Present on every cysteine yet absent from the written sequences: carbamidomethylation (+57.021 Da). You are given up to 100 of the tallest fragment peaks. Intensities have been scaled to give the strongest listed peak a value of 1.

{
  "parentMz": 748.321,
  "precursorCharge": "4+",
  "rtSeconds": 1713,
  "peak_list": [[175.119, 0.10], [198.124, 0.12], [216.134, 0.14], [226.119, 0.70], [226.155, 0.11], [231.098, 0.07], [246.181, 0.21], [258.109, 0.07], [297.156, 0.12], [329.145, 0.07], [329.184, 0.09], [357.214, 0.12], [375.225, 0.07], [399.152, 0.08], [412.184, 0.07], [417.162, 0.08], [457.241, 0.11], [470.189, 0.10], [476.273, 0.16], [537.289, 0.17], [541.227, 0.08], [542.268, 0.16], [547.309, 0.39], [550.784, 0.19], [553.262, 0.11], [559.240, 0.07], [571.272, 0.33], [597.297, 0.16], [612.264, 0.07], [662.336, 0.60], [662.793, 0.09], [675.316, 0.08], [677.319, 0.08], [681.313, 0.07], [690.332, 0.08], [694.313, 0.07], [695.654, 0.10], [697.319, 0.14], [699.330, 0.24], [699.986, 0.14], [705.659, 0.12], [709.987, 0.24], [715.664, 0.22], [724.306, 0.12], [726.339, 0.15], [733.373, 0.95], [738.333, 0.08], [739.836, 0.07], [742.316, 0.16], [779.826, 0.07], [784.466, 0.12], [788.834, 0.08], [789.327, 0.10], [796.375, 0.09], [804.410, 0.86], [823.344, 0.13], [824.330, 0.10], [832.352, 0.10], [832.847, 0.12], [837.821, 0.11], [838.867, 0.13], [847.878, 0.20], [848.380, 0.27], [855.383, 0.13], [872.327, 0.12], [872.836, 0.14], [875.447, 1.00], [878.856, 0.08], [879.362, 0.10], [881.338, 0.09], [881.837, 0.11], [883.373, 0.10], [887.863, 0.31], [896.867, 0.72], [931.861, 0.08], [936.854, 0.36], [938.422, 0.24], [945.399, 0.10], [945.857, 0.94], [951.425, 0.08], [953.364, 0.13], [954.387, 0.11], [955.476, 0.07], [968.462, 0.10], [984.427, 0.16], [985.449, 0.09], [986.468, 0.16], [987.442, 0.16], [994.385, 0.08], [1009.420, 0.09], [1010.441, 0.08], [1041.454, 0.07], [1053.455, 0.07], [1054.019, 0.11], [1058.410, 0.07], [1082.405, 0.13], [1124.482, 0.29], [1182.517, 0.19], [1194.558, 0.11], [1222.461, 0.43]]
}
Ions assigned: 198.124 -> int. PQ-CO, 226.119 -> int. PQ, 226.155 -> int. PK, 231.098 -> int. TE, 246.181 -> y2, 258.109 -> int. AEG, 297.156 -> int. PQA, 329.145 -> int. AEGA, 329.184 -> b3, 357.214 -> y3-H2O, 375.225 -> y3, 417.162 -> int. DATE, 457.241 -> b5, 476.273 -> y4, 542.268 -> y11-NH3++, 547.309 -> y5, 550.784 -> y11++, 571.272 -> int. PKESE, 597.297 -> b7-H3PO4, 662.336 -> y6, 724.306 -> b14-H3PO4++, 726.339 -> b8-H3PO4, 733.373 -> y7, 788.834 -> b15-H3PO4++, 804.410 -> y8, 832.352 -> b16-H3PO4++, 832.847 -> b16-H3PO4++ iso1, 837.821 -> b15++, 855.383 -> b9-H3PO4, 872.327 -> b16-H2O++, 872.836 -> b16-H2O++ iso1, 875.447 -> y9, 881.338 -> b16++, 881.837 -> b16++ iso1, 896.867 -> b17-H3PO4++, 936.854 -> b17-H2O++, 945.399 -> b18-H3PO4++, 945.857 -> b17++, 953.364 -> b9, 984.427 -> b10-H3PO4, 994.385 -> b18++, 1009.420 -> b19-H3PO4++, 1010.441 -> y19-H2O++, 1041.454 -> b11-H3PO4, 1058.410 -> b19++, 1082.405 -> b10
Best match: KAEGAGT[+79.9663]EEEGT[+79.9663]PKESEPQAAADATEVK, confident
Modifications: phosphorylation on T7 and phosphorylation on T12
Chemical formula: C116H190N32O56P2
Calculated monoisotopic mass: 2989.2479 Da
Explained intensity: 61%
Cleavages seen: 16 of 27
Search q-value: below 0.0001
Protein match: Brain acid soluble protein 1 (Basp1, Q91XV3)
Taxon: Mus musculus
Residues whose order the peaks leave open: K1-E3, G4-A5, G6-E9, G11-E15, V27-K28

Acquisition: The material is from Mus musculus. Cleavage enzyme: trypsin. Tandem mass spectra were obtained on Orbitrap Fusion Lumos by means of HCD fragmentation.